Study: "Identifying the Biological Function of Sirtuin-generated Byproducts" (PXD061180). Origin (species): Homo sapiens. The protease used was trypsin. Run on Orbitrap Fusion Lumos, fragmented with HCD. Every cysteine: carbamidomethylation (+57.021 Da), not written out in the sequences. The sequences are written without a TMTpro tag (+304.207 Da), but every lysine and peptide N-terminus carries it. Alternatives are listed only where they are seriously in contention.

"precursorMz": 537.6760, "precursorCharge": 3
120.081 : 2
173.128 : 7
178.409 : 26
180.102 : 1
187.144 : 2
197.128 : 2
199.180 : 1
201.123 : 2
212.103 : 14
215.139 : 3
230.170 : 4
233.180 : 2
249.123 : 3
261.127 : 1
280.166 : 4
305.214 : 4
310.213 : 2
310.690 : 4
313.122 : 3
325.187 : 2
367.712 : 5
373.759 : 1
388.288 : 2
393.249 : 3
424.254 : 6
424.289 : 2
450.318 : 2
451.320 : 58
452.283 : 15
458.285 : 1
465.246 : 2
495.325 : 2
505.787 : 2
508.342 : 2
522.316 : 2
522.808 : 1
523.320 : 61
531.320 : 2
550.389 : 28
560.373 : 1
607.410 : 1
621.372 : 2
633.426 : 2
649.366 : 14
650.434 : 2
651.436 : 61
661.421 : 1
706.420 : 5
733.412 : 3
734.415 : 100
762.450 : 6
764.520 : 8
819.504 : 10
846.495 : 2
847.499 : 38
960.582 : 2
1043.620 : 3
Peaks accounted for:
- immonium F, 120.081
- TV-CO internal, 173.128
- IT-CO internal, 187.144
- IT-H2O internal, 197.128
- TV internal, 201.123
- PN internal, 212.103
- IT internal, 215.139
- whole tag, 305.214
- PNL internal, 325.187
- y4-H2O++, 373.759
- a1+, 424.289
- y1+, 451.320
- b1+, 452.283
- a2+, 495.325
- b2+, 523.320
- y2+, 550.389
- y3-H2O+, 633.426
- y3+, 651.436
- a4+, 706.420
- b4+, 734.415
- y4+, 764.520
- a5+, 819.504
- b5+, 847.499
- b6+, 960.582
- b7-H2O+, 1043.620
Best match: FAPNLITVK
Probability: 99%
Mods: only the fixed ones
Chemical formula: C64[13C]14H129N13[15N]4O18
Theoretical neutral mass: 1610.0053 Da
Precursor mass error: +0.6 ppm
Matched intensity: 79%
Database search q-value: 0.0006
From protein: RNA polymerase II subunit A C-terminal domain phosphatase (CTDP1, Q9Y5B0)
Species: Homo sapiens